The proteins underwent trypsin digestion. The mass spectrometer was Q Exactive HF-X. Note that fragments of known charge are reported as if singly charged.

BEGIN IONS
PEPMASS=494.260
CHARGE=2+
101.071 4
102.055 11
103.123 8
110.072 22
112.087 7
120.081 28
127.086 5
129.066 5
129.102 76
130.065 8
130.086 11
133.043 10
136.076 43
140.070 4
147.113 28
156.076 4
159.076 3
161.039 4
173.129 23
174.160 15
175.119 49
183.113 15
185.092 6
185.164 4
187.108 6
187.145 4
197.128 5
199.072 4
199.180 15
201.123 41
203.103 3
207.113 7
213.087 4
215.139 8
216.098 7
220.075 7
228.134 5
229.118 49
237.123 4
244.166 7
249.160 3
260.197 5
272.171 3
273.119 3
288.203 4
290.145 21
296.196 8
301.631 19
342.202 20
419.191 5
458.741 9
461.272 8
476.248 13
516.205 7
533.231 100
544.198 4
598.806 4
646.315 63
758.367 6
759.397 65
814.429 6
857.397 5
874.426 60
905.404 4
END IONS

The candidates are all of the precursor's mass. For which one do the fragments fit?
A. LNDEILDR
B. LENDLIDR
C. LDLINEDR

Best fit: C

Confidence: 99%
Interpreted peaks: E immonium 102.055, R-NH3 immonium 112.087, y1+ 175.119, a2+ 201.123, IN internal 228.134, b2+ 229.118, y2-NH3+ 273.119, y2+ 290.145, b3+ 342.202, y3+ 419.191, y4-NH3+ 516.205, y4+ 533.231, y5+ 646.315, y6+ 759.397, y7-NH3+ 857.397, y7+ 874.426